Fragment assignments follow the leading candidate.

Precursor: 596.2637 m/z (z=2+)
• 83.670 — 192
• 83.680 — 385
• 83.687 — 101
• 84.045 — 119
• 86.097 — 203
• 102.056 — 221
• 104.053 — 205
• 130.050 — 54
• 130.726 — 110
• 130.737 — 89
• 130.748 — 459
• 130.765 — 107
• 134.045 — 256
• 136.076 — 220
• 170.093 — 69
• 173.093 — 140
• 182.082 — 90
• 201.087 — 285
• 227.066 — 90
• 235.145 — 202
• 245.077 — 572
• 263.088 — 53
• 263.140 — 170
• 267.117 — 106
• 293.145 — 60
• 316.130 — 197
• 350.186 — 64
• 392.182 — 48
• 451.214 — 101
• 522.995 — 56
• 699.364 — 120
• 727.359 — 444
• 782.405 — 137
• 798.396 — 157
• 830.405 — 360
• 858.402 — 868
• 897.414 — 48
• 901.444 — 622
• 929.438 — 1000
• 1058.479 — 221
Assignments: y1 +D at 134.045, y2 +E at 263.088, y7 at 897.414, b3 +MYR at 451.214, b5 +LY at 727.359, b6 +M at 858.402, b7 +A at 929.438, b8 +E at 1058.479, y2-H2O at 245.077, a2 at 267.117, a5 at 699.364, a6 at 830.405, a7 at 901.444, internal AE-CO at 173.093, internal AE at 201.087, imm E-H2O at 84.045, imm L/I at 86.097, imm E at 102.056, imm M at 104.053, imm Y at 136.076
Leading candidate: MYRLYMAED (confident)
Molecular formula: C52H78N12O16S2
Mass error: +2.4 ppm
Explained intensity: 68%
Bond coverage: 6 of 8

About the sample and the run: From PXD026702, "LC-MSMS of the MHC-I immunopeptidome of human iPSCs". The sample material stems from Homo sapiens. The study profiles MHC class I-presented peptides of human induced pluripotent stem cells to find pluripotency-associated peptides that could serve as shared tumor-specific antigens. Three iPSC lines were analysed either untreated or after interferon gamma treatment to raise MHC-I levels, each in two technical injections. No enzymatic digestion preceded the measurement of these peptides. Acquisition instrument: Q Exactive HF.